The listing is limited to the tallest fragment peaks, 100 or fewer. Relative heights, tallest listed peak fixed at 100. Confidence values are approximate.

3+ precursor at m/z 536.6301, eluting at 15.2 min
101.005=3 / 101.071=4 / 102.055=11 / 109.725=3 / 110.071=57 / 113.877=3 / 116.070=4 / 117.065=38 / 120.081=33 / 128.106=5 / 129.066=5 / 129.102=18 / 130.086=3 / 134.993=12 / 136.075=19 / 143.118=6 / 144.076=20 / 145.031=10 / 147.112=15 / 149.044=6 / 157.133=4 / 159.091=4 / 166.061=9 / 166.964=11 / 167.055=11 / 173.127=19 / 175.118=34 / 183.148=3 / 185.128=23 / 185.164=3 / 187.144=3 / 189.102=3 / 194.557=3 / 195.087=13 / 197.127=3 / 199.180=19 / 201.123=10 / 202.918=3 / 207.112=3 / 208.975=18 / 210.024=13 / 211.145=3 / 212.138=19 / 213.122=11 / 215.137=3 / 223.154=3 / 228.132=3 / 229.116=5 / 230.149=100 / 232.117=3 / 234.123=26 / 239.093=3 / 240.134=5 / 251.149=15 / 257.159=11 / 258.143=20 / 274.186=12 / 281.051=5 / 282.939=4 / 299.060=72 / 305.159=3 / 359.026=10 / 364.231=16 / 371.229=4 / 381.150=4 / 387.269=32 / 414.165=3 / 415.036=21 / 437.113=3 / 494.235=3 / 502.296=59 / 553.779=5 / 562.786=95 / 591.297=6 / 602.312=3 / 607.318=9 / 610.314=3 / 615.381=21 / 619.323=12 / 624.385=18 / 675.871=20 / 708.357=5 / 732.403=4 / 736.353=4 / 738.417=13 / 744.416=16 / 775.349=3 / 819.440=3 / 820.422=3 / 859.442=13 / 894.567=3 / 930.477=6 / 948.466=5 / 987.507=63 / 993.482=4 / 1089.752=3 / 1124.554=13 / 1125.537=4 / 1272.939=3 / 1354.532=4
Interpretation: (+57.02)-SLIIHGADEIDIVR (confidence 0.85)
Modifications: carbamidomethylation on the N-terminus | Elemental formula: C70H118N20O23 | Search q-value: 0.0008 | Protein: Glutamate dehydrogenase, mitochondrial (gluD, Q54KB7) | Location: 440-453 | Residues whose order the peaks leave open: none
Ion assignments: 101.071 is int(GA-28) | 102.055 is imm(E) | 110.071 is imm(H) | 117.065 is a1 | 129.066 is int(GA) | 175.118 is y1 | 195.087 is int(HG) | 201.123 is int(ID-28) | 223.154 is int(IH-28) | 229.116 is int(ID) | 230.149 is a2 | 240.134 is b2-18 | 251.149 is int(IH) | 257.159 is y2-17 | 258.143 is b2 | 274.186 is y2 | 364.231 is int(IIH) | 371.229 is b3 | 381.150 is int(HGAD) | 387.269 is y3 | 502.296 is y4 | 553.779 is y10-18^2+ | 562.786 is y10^2+ | 602.312 is b11-18^2+ | 610.314 is y11-18^2+ | 615.381 is y5 | 619.323 is y11^2+ | 675.871 is y12^2+ | 732.403 is y13^2+ | 744.416 is y6 | 859.442 is y7 | 930.477 is y8 | 987.507 is y9 | 993.482 is b9 | 1124.554 is y10

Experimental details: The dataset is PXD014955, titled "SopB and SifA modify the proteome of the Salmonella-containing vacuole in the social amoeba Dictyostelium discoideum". The study covers Dictyostelium discoideum and Salmonella enterica subsp. enterica serovar Typhimurium str. 14028S. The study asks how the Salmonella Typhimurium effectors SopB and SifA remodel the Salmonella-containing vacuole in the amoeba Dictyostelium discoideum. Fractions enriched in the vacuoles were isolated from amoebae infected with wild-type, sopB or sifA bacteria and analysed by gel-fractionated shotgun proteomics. Sample conditions: fraction: gel slice 5. Digestion of the proteins employed trypsin. Note that the data were acquired on Q Exactive with HCD fragmentation.